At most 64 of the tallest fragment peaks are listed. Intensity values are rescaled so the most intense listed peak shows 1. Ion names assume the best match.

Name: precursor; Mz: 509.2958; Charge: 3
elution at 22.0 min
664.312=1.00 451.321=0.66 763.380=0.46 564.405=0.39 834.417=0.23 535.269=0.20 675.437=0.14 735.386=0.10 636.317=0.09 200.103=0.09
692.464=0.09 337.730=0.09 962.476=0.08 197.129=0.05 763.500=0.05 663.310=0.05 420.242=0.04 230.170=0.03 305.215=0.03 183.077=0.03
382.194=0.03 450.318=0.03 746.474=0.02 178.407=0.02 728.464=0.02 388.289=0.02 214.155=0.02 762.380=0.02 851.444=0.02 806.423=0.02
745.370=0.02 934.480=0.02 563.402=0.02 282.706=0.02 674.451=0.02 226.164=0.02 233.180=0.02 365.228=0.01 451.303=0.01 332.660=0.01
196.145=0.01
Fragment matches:
664.312,b3
451.321,y1
763.380,b4
564.405,y2
834.417,b5
535.269,b2
675.437,y3-NH3
735.386,a4
636.317,a3
200.103,int. AQ
692.464,y3
962.476,b6
763.500,y4
420.242,b1
305.215,whole tag
746.474,y4-NH3
806.423,a5
745.370,b4-H2O
934.480,a6
282.706,y2(2+)
674.451,y3-H2O
226.164,y1(2+)
Call: [TMTpro]-DDEVAQLK[TMTpro], 99%
Formula: C54[13C]14H114N12[15N]4O22
Species: Homo sapiens
Stretches of unproven order: none

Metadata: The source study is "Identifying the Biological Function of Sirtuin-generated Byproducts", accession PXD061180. Sample origin: Homo sapiens. Sample details: strain: HCT116; material: cell lysate; extract: soluble fraction after 48-58 °C heat gradient; multiplexed treatments: water control, O-acetyl-ADP-ribose, ADP-ribose, nicotinamide, NAD, AMP (1 mM each). Protease for the digest: trypsin. Which instrument and fragmentation? Orbitrap Fusion Lumos and HCD.